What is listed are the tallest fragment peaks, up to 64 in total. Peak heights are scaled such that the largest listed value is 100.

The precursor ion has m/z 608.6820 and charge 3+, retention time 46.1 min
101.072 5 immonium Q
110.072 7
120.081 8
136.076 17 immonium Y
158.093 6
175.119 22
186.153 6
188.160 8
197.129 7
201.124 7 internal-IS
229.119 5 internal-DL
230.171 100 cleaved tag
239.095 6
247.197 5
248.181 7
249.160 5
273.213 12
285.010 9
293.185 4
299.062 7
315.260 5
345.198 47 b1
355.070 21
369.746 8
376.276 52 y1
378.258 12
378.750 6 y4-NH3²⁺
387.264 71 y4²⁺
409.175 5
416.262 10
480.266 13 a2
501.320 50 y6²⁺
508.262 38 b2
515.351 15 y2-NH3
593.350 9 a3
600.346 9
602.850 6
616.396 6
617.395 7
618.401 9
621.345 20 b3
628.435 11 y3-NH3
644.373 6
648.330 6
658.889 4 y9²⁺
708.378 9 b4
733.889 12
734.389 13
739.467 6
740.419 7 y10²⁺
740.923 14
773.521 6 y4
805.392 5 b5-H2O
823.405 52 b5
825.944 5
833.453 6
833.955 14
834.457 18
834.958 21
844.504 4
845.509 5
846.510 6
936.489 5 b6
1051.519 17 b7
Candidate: [TMT6plex]-DYISDLDQLRK[TMT6plex] (99%)
PTMs: a TMT 6/10/11-plex tag on the N-terminus and a TMT 6/10/11-plex tag on K11
Precursor mass error: +2.6 ppm
Share of listed intensity explained: 62%
Cleavages seen: 8 of 10
Organism: Mus musculus
Precursor neutral mass: 1823.024 Da
Specificity: one end was not made by the enzyme

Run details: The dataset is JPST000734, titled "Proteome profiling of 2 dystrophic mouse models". Sample: Mus musculus. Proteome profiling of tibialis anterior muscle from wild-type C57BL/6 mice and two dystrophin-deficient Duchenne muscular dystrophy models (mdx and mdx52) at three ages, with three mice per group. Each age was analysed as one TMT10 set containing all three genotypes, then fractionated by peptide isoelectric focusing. Experimental condition: strain: C57BL/6 background; material: tibialis anterior muscle; health: mixed: healthy and Duchenne muscular dystrophy models; multiplexed genotypes: wild type, mdx, mdx52 (3 mice each); fraction: IEF fraction 36. Protein digestion was performed with trypsin. Fragment spectra were generated by HCD and measured on Q Exactive.